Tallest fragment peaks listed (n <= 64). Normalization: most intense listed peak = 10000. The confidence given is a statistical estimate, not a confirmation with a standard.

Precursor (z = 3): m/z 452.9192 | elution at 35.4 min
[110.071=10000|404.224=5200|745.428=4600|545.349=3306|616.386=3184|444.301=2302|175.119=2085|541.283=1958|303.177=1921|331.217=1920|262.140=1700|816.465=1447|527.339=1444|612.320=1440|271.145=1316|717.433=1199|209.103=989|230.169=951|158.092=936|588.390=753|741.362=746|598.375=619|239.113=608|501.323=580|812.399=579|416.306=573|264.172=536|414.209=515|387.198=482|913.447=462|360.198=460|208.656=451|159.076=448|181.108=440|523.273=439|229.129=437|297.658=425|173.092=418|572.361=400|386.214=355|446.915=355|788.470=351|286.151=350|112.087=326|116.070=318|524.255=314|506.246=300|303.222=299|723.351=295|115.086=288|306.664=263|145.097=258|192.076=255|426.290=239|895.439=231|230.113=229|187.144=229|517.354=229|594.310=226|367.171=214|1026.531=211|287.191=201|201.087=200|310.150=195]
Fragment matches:
ion	m/z
y1 +R	175.119
y3 +GA	303.177
y4 +T	404.224
y5 +H	541.283
y5++	271.145
y6 +A	612.320
y6++	306.664
y7 +E	741.362
y8 +A	812.399
y9 +T	913.447
y10 +I	1026.531
b1 +[+229.1629]-T	331.217
b2 +I	444.301
b3 +T	545.349
b4 +A	616.386
b5 +E	745.428
b6 +A	816.465
y1-NH3	158.092
y2-NH3	229.129
y3-NH3	286.151
y4-H2O	386.214
y4-NH3	387.198
y5-H2O	523.273
y5-NH3	524.255
y5-H2O++	262.140
y6-H2O	594.310
y6-H2O++	297.658
y7-H2O	723.351
y9-H2O	895.439
b2-H2O	426.290
b3-H2O	527.339
b4-H2O	598.375
a1	303.222
a2	416.306
a3	517.354
a4	588.390
a5	717.433
a6	788.470
prec-H2O+++	446.915
int(TA-CO)	145.097
int(TG)	159.076
int(TA)	173.092
int(AH-CO)	181.108
int(AE)	201.087
int(AH)	209.103
int(TGA)	230.113
int(HT)	239.113
int(AHT)	310.150
int(AHTG)	367.171
immonium H	110.071
immonium R-NH3	112.087
tag ion	230.169
Peptide: [+229.1629]-TITAEAHTGAR
ID confidence: 99%
Mods: a TMT 6/10/11-plex tag on the N-terminus | Chemical formula: C54[13C]4H98N17[15N]O19 | Monoisotopic mass: 1355.7360 Da | Error: -0.2 ppm | Matched intensity: 93% | Bonds covered: 9 of 10 | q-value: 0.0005 | Organism: Drosophila melanogaster | Measured neutral mass: 1355.736 Da

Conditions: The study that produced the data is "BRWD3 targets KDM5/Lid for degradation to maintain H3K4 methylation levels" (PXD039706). The biological source of the sample is Drosophila melanogaster. Experimental condition: material: embryos; time: 18-24 h after egg laying; extract: anti-HA immunoprecipitation; mixed conditions: BRWD3-HA IP and Oregon-R control IP, 3 replicates each. Cleavage enzyme: trypsin. Acquired on Orbitrap Fusion with HCD.